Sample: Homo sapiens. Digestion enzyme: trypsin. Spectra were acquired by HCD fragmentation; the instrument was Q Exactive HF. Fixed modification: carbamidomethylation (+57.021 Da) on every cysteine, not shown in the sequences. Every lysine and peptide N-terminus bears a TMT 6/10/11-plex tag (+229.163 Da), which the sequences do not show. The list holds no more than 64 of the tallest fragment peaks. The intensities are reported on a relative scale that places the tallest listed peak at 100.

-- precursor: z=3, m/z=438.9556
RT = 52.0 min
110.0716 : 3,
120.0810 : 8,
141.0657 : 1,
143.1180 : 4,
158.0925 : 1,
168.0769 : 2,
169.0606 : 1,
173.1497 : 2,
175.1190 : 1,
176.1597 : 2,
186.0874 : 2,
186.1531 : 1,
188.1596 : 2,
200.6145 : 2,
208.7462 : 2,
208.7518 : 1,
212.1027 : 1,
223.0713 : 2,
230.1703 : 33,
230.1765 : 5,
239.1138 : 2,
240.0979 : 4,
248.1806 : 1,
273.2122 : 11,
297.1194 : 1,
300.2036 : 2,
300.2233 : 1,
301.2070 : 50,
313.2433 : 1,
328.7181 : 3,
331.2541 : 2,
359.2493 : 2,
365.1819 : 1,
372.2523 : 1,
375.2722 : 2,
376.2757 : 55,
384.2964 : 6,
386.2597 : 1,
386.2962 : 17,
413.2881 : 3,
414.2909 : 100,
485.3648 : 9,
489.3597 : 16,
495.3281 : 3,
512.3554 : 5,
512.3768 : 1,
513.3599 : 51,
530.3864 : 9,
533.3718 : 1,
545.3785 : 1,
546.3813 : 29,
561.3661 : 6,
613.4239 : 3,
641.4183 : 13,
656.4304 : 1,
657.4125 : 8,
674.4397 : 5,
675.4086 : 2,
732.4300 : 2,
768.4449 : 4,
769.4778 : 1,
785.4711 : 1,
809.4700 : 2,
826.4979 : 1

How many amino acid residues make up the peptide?
8 residues in total.

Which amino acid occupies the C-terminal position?
Lysine, K.

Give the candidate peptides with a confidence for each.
{"ALVQQGLK": "99%"}

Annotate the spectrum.
b2+ at 414.29; y1+ at 376.28; b3+ at 513.36; b1+ at 301.21; cleaved tag at 230.17; y3+ at 546.38; a2+ at 386.30; y2+ at 489.36; b4+ at 641.42; a1+ at 273.21; a3+ at 485.36; y4-NH3+ at 657.41; y4+ at 674.44; a4+ at 613.42; y1-NH3+ at 359.25; QG internal at 186.09; b6-NH3+ at 809.47; QG-CO internal at 158.09; y4-H2O+ at 656.43; b5+ at 769.48; y5-NH3+ at 785.47; b6+ at 826.50

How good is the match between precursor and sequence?
From the calculated m/z, 438.9552, an error of +1.0 ppm follows.

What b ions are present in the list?
b1, b2, b3, b4, b5 and b6.

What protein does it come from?
Dehydrogenase/reductase SDR family member 11 (DHRS11, Q6UWP2), residues 30 to 37.